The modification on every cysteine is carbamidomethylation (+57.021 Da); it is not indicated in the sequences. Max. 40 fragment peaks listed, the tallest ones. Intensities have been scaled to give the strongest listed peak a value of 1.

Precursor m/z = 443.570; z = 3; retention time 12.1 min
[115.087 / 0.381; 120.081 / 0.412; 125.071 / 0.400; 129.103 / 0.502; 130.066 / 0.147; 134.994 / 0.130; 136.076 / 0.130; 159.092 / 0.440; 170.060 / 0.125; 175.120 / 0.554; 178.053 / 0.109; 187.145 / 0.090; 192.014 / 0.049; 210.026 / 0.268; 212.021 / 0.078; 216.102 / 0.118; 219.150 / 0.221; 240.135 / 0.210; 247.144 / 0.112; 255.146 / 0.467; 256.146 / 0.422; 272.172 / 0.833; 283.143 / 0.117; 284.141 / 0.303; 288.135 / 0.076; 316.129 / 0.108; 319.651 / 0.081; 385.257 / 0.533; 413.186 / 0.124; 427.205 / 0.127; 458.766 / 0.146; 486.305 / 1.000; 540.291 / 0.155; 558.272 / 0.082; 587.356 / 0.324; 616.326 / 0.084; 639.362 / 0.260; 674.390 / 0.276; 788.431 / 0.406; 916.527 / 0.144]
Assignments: 175.120 -> y1 +R, 272.172 -> y2 +P, 385.257 -> y3 +L, 486.305 -> y4 +T, 587.356 -> y5 +T, 674.390 -> y6 +S, 788.431 -> y7 +N, 916.527 -> y8 +K, 458.766 -> y8^2, 616.326 -> y10^2 +WE, 284.141 -> b2 +PW, 413.186 -> b3 +E, 255.146 -> y2-17, 319.651 -> b5-17^2, 256.146 -> a2, 288.135 -> internal WE-28, 316.129 -> internal WE, 558.272 -> internal WEKN, 159.092 -> immonium W
Proposed peptides:
1. PWEKNSTTLPR, probability 0.99
Formula: C59H93N17O18
Theoretical neutral mass: 1327.6884 Da
Explained intensity: 61%
Cleavages seen: 10 of 10
Protein: Vasodilator-stimulated phosphoprotein (VASP, P50552)
Neutral mass: 1327.688 Da
Residues whose order the peaks leave open: none

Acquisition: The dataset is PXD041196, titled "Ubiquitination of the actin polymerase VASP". The biological material was derived from Homo sapiens. Recorded for this sample: strain: HEK293; material: immunoprecipitated Myc-VASP gel band; genotype: overexpression of Myc-tagged human VASP; treatment: MG-132; dose: 10 µM; time: 1 h; extract: Myc immunoprecipitation. The proteins underwent trypsin digestion. MS instrument: Q Exactive HF | fragmentation: HCD.